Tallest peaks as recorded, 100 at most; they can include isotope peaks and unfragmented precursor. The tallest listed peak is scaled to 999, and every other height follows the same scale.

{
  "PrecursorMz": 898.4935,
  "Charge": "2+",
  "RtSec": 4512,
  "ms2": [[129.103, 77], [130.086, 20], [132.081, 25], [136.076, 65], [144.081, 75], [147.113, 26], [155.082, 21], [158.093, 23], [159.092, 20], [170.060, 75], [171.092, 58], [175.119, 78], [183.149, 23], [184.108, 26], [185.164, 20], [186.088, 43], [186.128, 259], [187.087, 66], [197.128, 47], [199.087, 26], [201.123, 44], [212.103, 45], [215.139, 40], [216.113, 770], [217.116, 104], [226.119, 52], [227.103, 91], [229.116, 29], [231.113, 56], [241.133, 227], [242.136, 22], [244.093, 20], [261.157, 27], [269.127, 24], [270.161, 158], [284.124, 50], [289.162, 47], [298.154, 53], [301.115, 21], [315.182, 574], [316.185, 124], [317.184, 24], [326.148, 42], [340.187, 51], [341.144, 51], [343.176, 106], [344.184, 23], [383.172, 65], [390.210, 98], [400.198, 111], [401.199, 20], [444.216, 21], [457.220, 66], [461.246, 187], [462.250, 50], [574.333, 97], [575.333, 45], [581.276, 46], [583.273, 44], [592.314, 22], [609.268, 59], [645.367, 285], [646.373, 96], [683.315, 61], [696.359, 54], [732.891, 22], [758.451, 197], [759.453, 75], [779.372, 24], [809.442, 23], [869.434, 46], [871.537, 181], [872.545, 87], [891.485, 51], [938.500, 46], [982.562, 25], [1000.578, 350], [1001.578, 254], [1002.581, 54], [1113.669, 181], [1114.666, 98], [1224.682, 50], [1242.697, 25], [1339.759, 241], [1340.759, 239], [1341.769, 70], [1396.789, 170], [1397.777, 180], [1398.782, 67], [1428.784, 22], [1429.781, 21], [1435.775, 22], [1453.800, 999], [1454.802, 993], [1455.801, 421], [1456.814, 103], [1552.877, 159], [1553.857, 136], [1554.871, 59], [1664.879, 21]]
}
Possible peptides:
* [+57.0215]-WVGGPEIELIAIATGGR (moderate, 65%)
* another sequence or form (very low, 35%)
Ion assignments:
1453.800  y15
1454.802  y15+i
216.113  a1
315.182  a2
1455.801  y15+2i
1000.578  y10
645.367  y7
1001.578  y10+i
1339.759  y13
1340.759  y13+i
758.451  y8
461.246  y5
871.537  y9
1113.669  y11
1396.789  y14
1552.877  y16
316.185  a2+i
400.198  b3
343.176  b2
217.116  a1+i
1456.814  y15+3i
390.210  y4
1114.666  y11+i
574.333  y6
646.373  y7+i
227.103  internal-PE
872.545  y9+i
175.119  y1
759.453  y8+i
1341.769  y13+2i
457.220  b4
683.315  b6
1002.581  y10+2i
341.144  internal-GGPE
340.187  internal-PEI
284.124  internal-GPE
462.250  y5+i
289.162  y3
575.333  y6+i
212.103  internal-GGP
1242.697  y12
982.562  y10-H2O
158.093  y1-NH3
444.216  y5-NH3
155.082  internal-GP
401.199  b3+i
159.092  immonium W

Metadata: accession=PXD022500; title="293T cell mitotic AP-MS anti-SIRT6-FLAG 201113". The sample analysed here came from Homo sapiens. Digestion of the proteins employed trypsin. Spectra from Q Exactive HF, fragmentation method HCD.